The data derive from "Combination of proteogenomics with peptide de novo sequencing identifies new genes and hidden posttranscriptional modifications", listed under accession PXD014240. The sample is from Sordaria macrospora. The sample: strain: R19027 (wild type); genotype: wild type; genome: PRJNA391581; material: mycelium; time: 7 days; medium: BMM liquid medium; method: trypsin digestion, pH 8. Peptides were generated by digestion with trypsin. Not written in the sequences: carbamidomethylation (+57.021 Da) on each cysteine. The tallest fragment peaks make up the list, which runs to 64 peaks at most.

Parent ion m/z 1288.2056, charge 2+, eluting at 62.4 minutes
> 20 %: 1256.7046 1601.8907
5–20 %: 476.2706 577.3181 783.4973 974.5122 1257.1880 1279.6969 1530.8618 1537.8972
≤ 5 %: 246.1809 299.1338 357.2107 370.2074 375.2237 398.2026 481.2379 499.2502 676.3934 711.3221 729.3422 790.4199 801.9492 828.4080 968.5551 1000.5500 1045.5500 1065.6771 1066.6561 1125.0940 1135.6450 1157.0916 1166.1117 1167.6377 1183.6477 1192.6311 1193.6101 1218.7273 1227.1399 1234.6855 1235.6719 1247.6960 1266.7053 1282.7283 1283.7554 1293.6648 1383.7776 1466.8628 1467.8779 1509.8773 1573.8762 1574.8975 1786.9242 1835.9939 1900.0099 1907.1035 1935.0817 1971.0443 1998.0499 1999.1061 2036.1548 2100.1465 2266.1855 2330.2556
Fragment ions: 246.1809 = y2 +VK, 375.2237 = y3 +E, 476.2706 = y4 +T, 577.3181 = y5 +T, 676.3934 = y6 +V, 790.4199 = y7 +N, 974.5122 = y9 +PS, 1045.5500 = y10 +A, 1192.6311 = y11 +F, 1293.6648 = y12 +T, 783.4973 = b7, 1282.7283 = b12, 1383.7776 = b13 +T, 1530.8618 = b14 +F, 1601.8907 = b15 +A, 1900.0099 = b18 +PSN, 1999.1061 = b19 +V, 2100.1465 = b20 +T, 2330.2556 = b22 +TE, 357.2107 = y3-H2O, 1466.8628 = b14-CH4SO, 1537.8972 = b15-CH4SO, 1935.0817 = b19-CH4SO, 1157.0916 = b22-NH3^2+, 1279.6969 = parent-NH3^2+, 299.1338 = internal PSN, 398.2026 = internal PSNV, 499.2502 = internal PSNVT, 1467.8779 = b14-CH4SO M+1
Likeliest peptide: IETGVLK[Trimethyl]PGM[Oxidation]VVTFAPSNVTTEVK (0.30)